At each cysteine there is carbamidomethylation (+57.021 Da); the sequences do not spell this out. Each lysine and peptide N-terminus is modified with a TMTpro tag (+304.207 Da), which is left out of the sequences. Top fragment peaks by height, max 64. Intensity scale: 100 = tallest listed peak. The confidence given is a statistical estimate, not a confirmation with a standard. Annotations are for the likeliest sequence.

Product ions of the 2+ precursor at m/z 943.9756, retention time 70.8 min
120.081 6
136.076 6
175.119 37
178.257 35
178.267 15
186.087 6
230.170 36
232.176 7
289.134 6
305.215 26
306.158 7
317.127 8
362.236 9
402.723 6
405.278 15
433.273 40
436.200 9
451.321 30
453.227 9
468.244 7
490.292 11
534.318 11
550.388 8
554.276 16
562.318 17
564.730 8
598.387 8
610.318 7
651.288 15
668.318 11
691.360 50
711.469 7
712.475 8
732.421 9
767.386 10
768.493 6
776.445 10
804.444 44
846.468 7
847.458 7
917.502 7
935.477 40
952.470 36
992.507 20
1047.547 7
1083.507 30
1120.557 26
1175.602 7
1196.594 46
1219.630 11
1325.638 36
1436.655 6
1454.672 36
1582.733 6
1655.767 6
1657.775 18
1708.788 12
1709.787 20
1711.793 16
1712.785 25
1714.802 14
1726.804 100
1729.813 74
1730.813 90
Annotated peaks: 120.081 = F immonium | 175.119 = y1 | 186.087 = int GQ | 289.134 = y2-NH3 | 305.215 = intact tag | 306.158 = y2 | 317.127 = int MGQ | 405.278 = a1 | 433.273 = b1 | 436.200 = y3-NH3 | 453.227 = y3 | 534.318 = a2 | 554.276 = y4 | 562.318 = b2 | 651.288 = y5-NH3 | 668.318 = y5 | 691.360 = b3 | 767.386 = y6 | 776.445 = a4 | 804.444 = b4 | 935.477 = b5 | 952.470 = y8 | 992.507 = b6 | 1083.507 = y9 | 1120.557 = b7 | 1196.594 = y10 | 1219.630 = b8 | 1325.638 = y11 | 1436.655 = y12-H2O | 1454.672 = y12
Top candidate: QEELMGQVNTFMR
Reliability: 99%
Mods: only the fixed ones
Elemental formula: C74[13C]7H132N20[15N]2O25S2
Monoisotopic mass: 1885.9351 Da
Precursor error: +0.8 ppm
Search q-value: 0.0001
Protein: Deoxyguanosine kinase, mitochondrial (Dguok, Q9QX60)
Protein positions: 263-275
Organism: Mus musculus
Order not shown by the fragments: none
Probable co-eluting peptide: GQLENAEQLFK, charge 2, m/z 943.04; its peaks: 451.321 = y1 | 490.292 = b2 | 598.387 = y2 | 711.469 = y3 | 732.421 = b4 | 846.468 = b5 | 917.502 = b6

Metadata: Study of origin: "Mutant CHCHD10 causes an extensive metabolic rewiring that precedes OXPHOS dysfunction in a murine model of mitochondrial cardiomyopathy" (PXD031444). The material is from Mus musculus. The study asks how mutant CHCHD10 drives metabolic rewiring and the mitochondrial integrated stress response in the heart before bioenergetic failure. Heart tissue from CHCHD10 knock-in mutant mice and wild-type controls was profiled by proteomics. The sample: material: heart. enzyme=trypsin. Instrument: Orbitrap Fusion Lumos, HCD.